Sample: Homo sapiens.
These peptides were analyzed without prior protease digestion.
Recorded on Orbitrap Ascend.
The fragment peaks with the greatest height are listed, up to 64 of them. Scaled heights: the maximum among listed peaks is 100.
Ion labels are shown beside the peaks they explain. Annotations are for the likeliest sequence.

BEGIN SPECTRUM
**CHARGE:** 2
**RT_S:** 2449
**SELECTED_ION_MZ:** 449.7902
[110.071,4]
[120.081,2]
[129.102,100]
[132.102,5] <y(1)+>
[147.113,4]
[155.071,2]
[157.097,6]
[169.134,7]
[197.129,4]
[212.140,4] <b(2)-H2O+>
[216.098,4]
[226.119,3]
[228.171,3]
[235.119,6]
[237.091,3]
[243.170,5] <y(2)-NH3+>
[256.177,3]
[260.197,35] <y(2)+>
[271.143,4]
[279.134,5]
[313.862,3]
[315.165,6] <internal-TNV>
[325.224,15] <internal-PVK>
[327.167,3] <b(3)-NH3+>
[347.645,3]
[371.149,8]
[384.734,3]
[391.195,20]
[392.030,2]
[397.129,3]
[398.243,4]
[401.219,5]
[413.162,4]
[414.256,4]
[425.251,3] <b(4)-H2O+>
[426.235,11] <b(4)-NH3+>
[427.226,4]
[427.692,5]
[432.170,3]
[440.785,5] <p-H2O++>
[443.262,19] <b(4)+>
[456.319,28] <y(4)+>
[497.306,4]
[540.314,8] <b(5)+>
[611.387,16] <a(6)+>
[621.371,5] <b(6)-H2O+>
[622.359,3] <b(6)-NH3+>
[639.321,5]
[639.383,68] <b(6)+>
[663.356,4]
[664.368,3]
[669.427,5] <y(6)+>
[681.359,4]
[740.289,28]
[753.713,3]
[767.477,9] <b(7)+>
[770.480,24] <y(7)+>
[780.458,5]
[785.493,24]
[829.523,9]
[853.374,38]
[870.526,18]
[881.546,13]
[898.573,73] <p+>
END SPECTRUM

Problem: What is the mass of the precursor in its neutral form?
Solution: 897.566 Da. Working: subtract the proton mass 1.00728 from the m/z, then multiply by 2.

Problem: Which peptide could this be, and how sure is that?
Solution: KTNVPVKL
Probability correct: 99%

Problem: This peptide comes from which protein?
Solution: RNA-binding protein Raly (RALY, Q9UKM9), residues 159 to 166.

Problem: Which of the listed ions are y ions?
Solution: y1, y2, y4, y6 and y7.

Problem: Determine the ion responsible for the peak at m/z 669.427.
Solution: m/z 669.427 is y(6)+: the last 6 residues (NVPVKL), charge 1+.